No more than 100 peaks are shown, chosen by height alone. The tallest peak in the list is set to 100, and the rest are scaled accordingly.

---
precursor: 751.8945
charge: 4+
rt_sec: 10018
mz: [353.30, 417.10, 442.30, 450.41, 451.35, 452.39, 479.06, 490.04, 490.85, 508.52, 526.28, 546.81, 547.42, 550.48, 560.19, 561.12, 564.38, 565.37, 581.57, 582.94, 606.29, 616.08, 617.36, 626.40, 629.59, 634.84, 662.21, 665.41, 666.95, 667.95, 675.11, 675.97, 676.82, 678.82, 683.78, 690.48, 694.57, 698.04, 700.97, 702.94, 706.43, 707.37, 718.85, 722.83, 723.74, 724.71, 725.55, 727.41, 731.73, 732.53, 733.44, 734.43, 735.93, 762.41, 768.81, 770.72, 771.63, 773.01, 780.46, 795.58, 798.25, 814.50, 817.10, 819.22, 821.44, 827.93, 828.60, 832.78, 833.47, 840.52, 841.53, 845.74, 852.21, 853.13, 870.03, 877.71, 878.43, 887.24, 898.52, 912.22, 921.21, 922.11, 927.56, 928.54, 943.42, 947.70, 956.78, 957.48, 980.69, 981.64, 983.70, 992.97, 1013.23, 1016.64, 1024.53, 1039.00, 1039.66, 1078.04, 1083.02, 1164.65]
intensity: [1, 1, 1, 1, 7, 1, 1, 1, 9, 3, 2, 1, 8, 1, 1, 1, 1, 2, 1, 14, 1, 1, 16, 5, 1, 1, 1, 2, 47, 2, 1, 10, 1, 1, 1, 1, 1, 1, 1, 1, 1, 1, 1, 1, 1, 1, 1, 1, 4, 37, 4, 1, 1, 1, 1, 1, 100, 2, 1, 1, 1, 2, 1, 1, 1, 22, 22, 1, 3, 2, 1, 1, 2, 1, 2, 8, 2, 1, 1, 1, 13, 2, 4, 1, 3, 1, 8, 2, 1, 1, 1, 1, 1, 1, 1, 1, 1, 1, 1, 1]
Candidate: (+304.21)-DADVQFLASVLPPDTDPAFFEHLR
Probability correct: 0.90
Modifications: a TMTpro tag on the N-terminus
Elemental formula: C132[13C]7H207N31[15N]2O41
Precursor error: +6.2 ppm
Matched intensity: 55%
Cleavages seen: 7 of 23
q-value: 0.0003
Neutral mass: 3003.549 Da
Interpreted peaks:
| m/z | ion |
|---|---|
| 490.85 | b6(2+) |
| 547.42 | b7(2+) |
| 582.94 | b8(2+) |
| 626.40 | b9(2+) |
| 675.97 | y18(3+) or b10(2+) |
| 732.53 | b11(2+) |
| 771.63 | y13(2+) |
| 827.93 | y14(2+) |
| 833.47 | b5 |
| 877.71 | y15(2+) |
| 921.21 | y16(2+) |
| 956.78 | y17(2+) |

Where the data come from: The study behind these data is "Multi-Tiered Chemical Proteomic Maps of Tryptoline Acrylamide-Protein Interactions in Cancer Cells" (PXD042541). Taxonomy: Homo sapiens. Recorded for this sample: strain: Ramos; material: cells. Enzyme: trypsin. Note that fragmentation was by CID. Low-resolution MS/MS; allow 0.5 m/z on fragment masses.